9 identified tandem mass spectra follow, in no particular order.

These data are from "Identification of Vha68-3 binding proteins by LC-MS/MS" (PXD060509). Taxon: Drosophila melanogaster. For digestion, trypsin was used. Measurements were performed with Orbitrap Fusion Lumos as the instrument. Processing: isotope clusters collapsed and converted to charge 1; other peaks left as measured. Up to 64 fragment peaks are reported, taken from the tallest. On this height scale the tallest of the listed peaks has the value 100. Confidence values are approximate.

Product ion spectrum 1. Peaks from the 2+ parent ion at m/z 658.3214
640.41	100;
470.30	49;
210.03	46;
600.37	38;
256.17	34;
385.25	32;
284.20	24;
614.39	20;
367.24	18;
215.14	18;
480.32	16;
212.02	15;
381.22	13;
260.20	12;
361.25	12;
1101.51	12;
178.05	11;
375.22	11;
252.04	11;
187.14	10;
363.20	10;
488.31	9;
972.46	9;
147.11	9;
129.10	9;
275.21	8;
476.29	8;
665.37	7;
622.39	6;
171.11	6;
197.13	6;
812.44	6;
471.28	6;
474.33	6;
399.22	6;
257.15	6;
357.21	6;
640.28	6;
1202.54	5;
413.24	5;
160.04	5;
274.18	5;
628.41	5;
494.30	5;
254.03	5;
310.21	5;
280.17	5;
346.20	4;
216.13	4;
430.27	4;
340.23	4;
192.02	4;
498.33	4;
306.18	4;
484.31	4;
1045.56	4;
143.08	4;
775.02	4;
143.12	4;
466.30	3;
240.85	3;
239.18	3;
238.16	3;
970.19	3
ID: LTEC[Carbamidomethyl]FAFGDKK
Certainty: high
Peak annotations:
640.41	100 = ?;
470.30	49 = ?;
210.03	46 = ?;
600.37	38 = ?;
256.17	34 = ?;
385.25	32 = ?;
284.20	24 = ?;
614.39	20 = ?;
367.24	18 = ?;
215.14	18 = b2;
480.32	16 = ?;
212.02	15 = ?;
381.22	13 = ?;
260.20	12 = ?;
361.25	12 = ?;
1101.51	12 = y9;
178.05	11 = ?;
375.22	11 = ?;
252.04	11 = ?;
187.14	10 = a2;
363.20	10 = ?;
488.31	9 = ?;
972.46	9 = y8;
147.11	9 = y1;
129.10	9 = y1-18;
275.21	8 = y2;
476.29	8 = ?;
665.37	7 = y6;
622.39	6 = ?;
171.11	6 = ?;
197.13	6 = b2-18;
812.44	6 = y7;
471.28	6 = ?;
474.33	6 = ?;
399.22	6 = ?;
257.15	6 = ?;
357.21	6 = ?;
640.28	6 = ?;
1202.54	5 = y10;
413.24	5 = ?;
160.04	5 = ?;
274.18	5 = ?;
628.41	5 = ?;
494.30	5 = ?;
254.03	5 = ?;
310.21	5 = ?;
280.17	5 = ?;
346.20	4 = ?;
216.13	4 = ?;
430.27	4 = ?;
340.23	4 = ?;
192.02	4 = ?;
498.33	4 = ?;
306.18	4 = ?;
484.31	4 = ?;
1045.56	4 = ?;
143.08	4 = ?;
775.02	4 = ?;
143.12	4 = ?;
466.30	3 = ?;
240.85	3 = ?;
239.18	3 = ?;
238.16	3 = ?;
970.19	3 = ?

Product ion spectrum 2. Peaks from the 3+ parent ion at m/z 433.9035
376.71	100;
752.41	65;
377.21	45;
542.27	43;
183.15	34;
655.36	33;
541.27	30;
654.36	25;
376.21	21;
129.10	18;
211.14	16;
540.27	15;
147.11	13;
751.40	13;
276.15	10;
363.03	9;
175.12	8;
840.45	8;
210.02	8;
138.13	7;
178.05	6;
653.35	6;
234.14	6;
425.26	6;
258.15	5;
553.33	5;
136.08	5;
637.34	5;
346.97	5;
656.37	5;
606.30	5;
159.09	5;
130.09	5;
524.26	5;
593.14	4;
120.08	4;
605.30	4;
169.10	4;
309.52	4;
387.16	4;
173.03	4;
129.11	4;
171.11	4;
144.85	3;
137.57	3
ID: KYPAWTQIHR
Certainty: high
Peak annotations:
376.71	100 = ?;
752.41	65 = ?;
377.21	45 = ?;
542.27	43 = ?;
183.15	34 = ?;
655.36	33 = ?;
541.27	30 = ?;
654.36	25 = ?;
376.21	21 = ?;
129.10	18 = ?;
211.14	16 = ?;
540.27	15 = ?;
147.11	13 = ?;
751.40	13 = ?;
276.15	10 = ?;
363.03	9 = ?;
175.12	8 = y1;
840.45	8 = y6;
210.02	8 = ?;
138.13	7 = ?;
178.05	6 = ?;
653.35	6 = ?;
234.14	6 = ?;
425.26	6 = y3;
258.15	5 = ?;
553.33	5 = y4;
136.08	5 = imm. Y;
637.34	5 = y5-17;
346.97	5 = ?;
656.37	5 = ?;
606.30	5 = ?;
159.09	5 = imm. W;
130.09	5 = ?;
524.26	5 = ?;
593.14	4 = ?;
120.08	4 = ?;
605.30	4 = ?;
169.10	4 = ?;
309.52	4 = ?;
387.16	4 = ?;
173.03	4 = ?;
129.11	4 = ?;
171.11	4 = ?;
144.85	3 = ?;
137.57	3 = ?

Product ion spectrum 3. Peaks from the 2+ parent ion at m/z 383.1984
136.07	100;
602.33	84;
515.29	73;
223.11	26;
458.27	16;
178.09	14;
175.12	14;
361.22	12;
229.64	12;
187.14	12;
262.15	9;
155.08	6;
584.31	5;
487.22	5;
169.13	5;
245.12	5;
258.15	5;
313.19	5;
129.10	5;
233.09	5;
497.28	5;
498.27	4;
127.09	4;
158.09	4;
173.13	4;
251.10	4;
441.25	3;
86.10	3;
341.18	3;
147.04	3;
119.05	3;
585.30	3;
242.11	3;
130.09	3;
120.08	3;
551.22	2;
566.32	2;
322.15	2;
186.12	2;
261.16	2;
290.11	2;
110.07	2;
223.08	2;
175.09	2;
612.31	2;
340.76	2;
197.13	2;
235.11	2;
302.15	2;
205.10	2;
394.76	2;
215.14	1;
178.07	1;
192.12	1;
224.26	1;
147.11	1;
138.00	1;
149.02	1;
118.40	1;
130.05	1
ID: YSGPVSR
Certainty: very high
Peak annotations:
136.07	100 = imm. Y;
602.33	84 = y6;
515.29	73 = y5;
223.11	26 = a2;
458.27	16 = y4;
178.09	14 = ?;
175.12	14 = y1;
361.22	12 = y3;
229.64	12 = y4(2+);
187.14	12 = ?;
262.15	9 = y2;
155.08	6 = internal GP;
584.31	5 = y6-18;
487.22	5 = ?;
169.13	5 = internal PV-28;
245.12	5 = y2-17;
258.15	5 = ?;
313.19	5 = ?;
129.10	5 = ?;
233.09	5 = b2-18;
497.28	5 = y5-18;
498.27	4 = y5-17;
127.09	4 = internal GP-28;
158.09	4 = y1-17;
173.13	4 = ?;
251.10	4 = b2;
441.25	3 = y4-17;
86.10	3 = ?;
341.18	3 = internal SGPV;
147.04	3 = ?;
119.05	3 = ?;
585.30	3 = y6-17;
242.11	3 = internal SGP;
130.09	3 = ?;
120.08	3 = ?;
551.22	2 = ?;
566.32	2 = ?;
322.15	2 = ?;
186.12	2 = ?;
261.16	2 = ?;
290.11	2 = b3-18;
110.07	2 = ?;
223.08	2 = ?;
175.09	2 = ?;
612.31	2 = ?;
340.76	2 = ?;
197.13	2 = internal PV;
235.11	2 = ?;
302.15	2 = ?;
205.10	2 = ?;
394.76	2 = ?;
215.14	1 = ?;
178.07	1 = ?;
192.12	1 = ?;
224.26	1 = ?;
147.11	1 = ?;
138.00	1 = ?;
149.02	1 = ?;
118.40	1 = ?;
130.05	1 = ?

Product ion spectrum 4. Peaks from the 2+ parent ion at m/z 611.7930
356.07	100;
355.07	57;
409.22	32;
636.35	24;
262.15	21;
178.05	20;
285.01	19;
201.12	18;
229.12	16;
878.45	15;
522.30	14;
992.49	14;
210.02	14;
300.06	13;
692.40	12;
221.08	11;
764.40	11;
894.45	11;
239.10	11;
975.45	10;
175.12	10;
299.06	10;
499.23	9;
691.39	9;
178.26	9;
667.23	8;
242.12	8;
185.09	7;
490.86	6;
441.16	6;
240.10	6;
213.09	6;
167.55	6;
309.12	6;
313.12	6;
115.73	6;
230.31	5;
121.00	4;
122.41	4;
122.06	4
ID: ETNNQNIFSR
Certainty: very high
Peak annotations:
356.07	100 = ?;
355.07	57 = ?;
409.22	32 = y3;
636.35	24 = y5;
262.15	21 = y2;
178.05	20 = ?;
285.01	19 = ?;
201.12	18 = ?;
229.12	16 = ?;
878.45	15 = y7;
522.30	14 = y4;
992.49	14 = y8;
210.02	14 = ?;
300.06	13 = ?;
692.40	12 = ?;
221.08	11 = ?;
764.40	11 = y6;
894.45	11 = ?;
239.10	11 = ?;
975.45	10 = ?;
175.12	10 = y1;
299.06	10 = ?;
499.23	9 = ?;
691.39	9 = ?;
178.26	9 = ?;
667.23	8 = ?;
242.12	8 = ?;
185.09	7 = ?;
490.86	6 = ?;
441.16	6 = ?;
240.10	6 = ?;
213.09	6 = b2-18;
167.55	6 = ?;
309.12	6 = ?;
313.12	6 = ?;
115.73	6 = ?;
230.31	5 = ?;
121.00	4 = ?;
122.41	4 = ?;
122.06	4 = ?

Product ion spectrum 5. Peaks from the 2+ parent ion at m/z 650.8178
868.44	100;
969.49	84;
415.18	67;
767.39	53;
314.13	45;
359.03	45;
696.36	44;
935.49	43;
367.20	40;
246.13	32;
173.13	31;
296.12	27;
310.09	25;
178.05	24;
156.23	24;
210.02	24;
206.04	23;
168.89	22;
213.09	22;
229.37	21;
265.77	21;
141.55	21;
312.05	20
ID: [Acetyl]-STTTTASIEGYK
Certainty: high
Peak annotations:
868.44	100 = y8;
969.49	84 = y9;
415.18	67 = b4-18;
767.39	53 = y7;
314.13	45 = b3-18;
359.03	45 = ?;
696.36	44 = y6;
935.49	43 = ?;
367.20	40 = y3;
246.13	32 = ?;
173.13	31 = ?;
296.12	27 = ?;
310.09	25 = ?;
178.05	24 = ?;
156.23	24 = ?;
210.02	24 = ?;
206.04	23 = ?;
168.89	22 = ?;
213.09	22 = b2-18;
229.37	21 = ?;
265.77	21 = ?;
141.55	21 = ?;
312.05	20 = ?

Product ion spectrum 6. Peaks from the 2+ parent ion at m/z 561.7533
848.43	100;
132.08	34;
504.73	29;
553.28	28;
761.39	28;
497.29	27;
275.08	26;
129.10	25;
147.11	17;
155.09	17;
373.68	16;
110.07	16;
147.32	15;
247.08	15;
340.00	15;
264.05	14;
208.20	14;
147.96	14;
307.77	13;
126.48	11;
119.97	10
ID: NC[Carbamidomethyl]SGSYHGLK
Certainty: high
Peak annotations:
848.43	100 = y8;
132.08	34 = ?;
504.73	29 = y9(2+);
553.28	28 = ?;
761.39	28 = y7;
497.29	27 = ?;
275.08	26 = b2;
129.10	25 = y1-18;
147.11	17 = y1;
155.09	17 = ?;
373.68	16 = ?;
110.07	16 = imm. H;
147.32	15 = ?;
247.08	15 = a2;
340.00	15 = ?;
264.05	14 = ?;
208.20	14 = ?;
147.96	14 = ?;
307.77	13 = ?;
126.48	11 = ?;
119.97	10 = ?

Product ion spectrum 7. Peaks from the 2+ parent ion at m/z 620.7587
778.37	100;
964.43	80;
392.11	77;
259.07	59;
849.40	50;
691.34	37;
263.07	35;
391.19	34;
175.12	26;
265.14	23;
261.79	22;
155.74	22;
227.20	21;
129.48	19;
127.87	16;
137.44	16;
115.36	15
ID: [Acetyl]-SM[Oxidation]DASNSVESR
Certainty: very high
Peak annotations:
778.37	100 = y7;
964.43	80 = y9;
392.11	77 = b3;
259.07	59 = b2-18;
849.40	50 = y8;
691.34	37 = y6;
263.07	35 = internal M[Oxidation]D;
391.19	34 = y3;
175.12	26 = y1;
265.14	23 = ?;
261.79	22 = ?;
155.74	22 = ?;
227.20	21 = ?;
129.48	19 = ?;
127.87	16 = ?;
137.44	16 = ?;
115.36	15 = ?

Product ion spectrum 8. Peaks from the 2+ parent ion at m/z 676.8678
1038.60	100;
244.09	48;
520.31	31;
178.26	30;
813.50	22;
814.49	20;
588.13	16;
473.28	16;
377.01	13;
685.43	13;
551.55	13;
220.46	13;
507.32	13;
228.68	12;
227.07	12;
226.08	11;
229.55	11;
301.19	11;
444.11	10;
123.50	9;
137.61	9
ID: DQAPQQVILQGR
Certainty: high
Peak annotations:
1038.60	100 = y9;
244.09	48 = b2;
520.31	31 = ?;
178.26	30 = ?;
813.50	22 = y7;
814.49	20 = ?;
588.13	16 = ?;
473.28	16 = y4;
377.01	13 = ?;
685.43	13 = y6;
551.55	13 = ?;
220.46	13 = ?;
507.32	13 = ?;
228.68	12 = ?;
227.07	12 = b2-17;
226.08	11 = b2-18;
229.55	11 = ?;
301.19	11 = ?;
444.11	10 = ?;
123.50	9 = ?;
137.61	9 = ?

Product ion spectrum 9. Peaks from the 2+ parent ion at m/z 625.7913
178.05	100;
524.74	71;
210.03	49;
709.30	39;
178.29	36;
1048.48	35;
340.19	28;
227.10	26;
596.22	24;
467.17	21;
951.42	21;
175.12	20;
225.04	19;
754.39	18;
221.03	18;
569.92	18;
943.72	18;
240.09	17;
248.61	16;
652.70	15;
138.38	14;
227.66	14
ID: TTPEILEC[Carbamidomethyl]C[Carbamidomethyl]K
Certainty: very high
Peak annotations:
178.05	100 = ?;
524.74	71 = y8(2+);
210.03	49 = ?;
709.30	39 = y5;
178.29	36 = ?;
1048.48	35 = y8;
340.19	28 = internal PEI;
227.10	26 = ?;
596.22	24 = y4;
467.17	21 = y3;
951.42	21 = y7;
175.12	20 = ?;
225.04	19 = ?;
754.39	18 = ?;
221.03	18 = ?;
569.92	18 = ?;
943.72	18 = ?;
240.09	17 = ?;
248.61	16 = ?;
652.70	15 = ?;
138.38	14 = ?;
227.66	14 = ?